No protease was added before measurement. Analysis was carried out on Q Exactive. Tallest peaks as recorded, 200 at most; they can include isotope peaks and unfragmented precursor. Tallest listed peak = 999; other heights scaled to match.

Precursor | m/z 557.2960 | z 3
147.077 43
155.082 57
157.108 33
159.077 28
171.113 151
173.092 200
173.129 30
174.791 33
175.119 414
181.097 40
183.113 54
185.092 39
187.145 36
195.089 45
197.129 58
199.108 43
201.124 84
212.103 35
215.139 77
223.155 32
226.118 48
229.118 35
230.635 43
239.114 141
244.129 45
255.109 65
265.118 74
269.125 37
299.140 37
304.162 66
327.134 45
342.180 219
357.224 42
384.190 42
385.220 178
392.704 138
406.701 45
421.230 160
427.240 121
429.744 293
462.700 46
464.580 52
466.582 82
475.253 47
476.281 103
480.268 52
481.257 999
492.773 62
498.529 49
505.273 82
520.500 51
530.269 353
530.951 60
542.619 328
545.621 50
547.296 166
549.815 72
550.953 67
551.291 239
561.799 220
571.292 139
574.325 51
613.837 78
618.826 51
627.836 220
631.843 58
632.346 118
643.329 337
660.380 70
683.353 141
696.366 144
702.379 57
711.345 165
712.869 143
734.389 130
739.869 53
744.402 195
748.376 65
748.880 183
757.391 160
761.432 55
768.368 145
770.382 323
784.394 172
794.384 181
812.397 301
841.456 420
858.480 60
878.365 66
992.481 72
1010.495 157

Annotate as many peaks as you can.
m/z 175.119: y1 +R
m/z 304.162: y2 +E
m/z 230.635: y3(2+) +R
m/z 547.296: y4 +S
m/z 660.380: y5 +I
m/z 761.432: y6 +T
m/z 858.480: y7 +P
m/z 429.744: y7(2+)
m/z 480.268: y8(2+) +T
m/z 561.799: y9(2+) +Y
m/z 643.329: y10(2+) +Y
m/z 481.257: y11(3+) +R
m/z 229.118: b2 +LD
m/z 385.220: b3 +R
m/z 711.345: b5 +YY
m/z 812.397: b6 +T
m/z 406.701: b6(2+)
m/z 1010.495: b8 +PT
m/z 748.376: b12(2+)
m/z 157.108: y1-H2O
m/z 744.402: y6-NH3
m/z 841.456: y7-NH3
m/z 421.230: y7-NH3(2+)
m/z 712.869: y11-NH3(2+)
m/z 770.382: y12-NH3(2+)
m/z 530.269: b4-H2O
m/z 794.384: b6-H2O
m/z 992.481: b8-H2O
m/z 739.869: b12-NH3(2+)
m/z 201.124: a2
m/z 357.224: a3
m/z 683.353: a5
m/z 784.394: a6
m/z 551.291: parent-H2O(3+)
m/z 171.113: internal TP-CO
m/z 181.097: internal TP-H2O
m/z 187.145: internal TI-CO
m/z 197.129: internal TI-H2O
m/z 199.108: internal TP
m/z 215.139: internal TI
m/z 265.118: internal YT
m/z 299.140: internal YY-CO
m/z 327.134: internal YY

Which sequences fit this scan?
LDRYYTPTISRER
Match confidence: high